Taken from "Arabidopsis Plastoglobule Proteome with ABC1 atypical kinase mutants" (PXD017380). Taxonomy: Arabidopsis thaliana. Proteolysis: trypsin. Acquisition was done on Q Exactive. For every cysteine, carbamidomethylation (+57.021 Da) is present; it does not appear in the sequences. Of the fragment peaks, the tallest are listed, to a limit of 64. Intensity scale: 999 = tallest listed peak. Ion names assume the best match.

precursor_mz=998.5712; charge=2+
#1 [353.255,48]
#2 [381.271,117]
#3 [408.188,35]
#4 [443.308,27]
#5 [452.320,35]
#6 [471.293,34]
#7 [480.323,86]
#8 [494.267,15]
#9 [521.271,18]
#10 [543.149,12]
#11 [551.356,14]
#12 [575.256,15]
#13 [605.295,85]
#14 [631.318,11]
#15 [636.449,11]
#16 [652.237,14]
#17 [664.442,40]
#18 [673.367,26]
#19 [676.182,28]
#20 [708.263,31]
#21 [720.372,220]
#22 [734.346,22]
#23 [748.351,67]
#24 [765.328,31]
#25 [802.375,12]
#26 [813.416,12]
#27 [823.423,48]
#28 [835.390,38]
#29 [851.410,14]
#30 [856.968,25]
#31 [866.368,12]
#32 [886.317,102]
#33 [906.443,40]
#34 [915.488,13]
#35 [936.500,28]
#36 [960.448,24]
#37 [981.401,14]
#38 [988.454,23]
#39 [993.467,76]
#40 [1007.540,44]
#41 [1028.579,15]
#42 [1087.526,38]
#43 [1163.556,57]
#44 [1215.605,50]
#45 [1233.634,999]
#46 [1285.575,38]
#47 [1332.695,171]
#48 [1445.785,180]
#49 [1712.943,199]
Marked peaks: int. PGILV 480.32, b6+ 551.36, a7+ 636.45, b7+ 664.44, y7+ 823.42, y16++ 856.97, y8+ 936.50, y9+ 1007.54, y11-H2O+ 1215.61, y11+ 1233.63, y12+ 1332.70, y13+ 1445.79, y16+ 1712.94
Putative peptide: LAVPGILVPEALGYGNWVK - probable, 90%
Mods: none; Calculated mass: 1995.1193 Da; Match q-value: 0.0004; Protein match: Chlorophyll a-b binding protein 6, chloroplastic (LHCA1, Q01667); Location: 96-114; Protein's organism: Arabidopsis thaliana; Neutral mass: 1995.128 Da; Peptide ends: one end was not made by the enzyme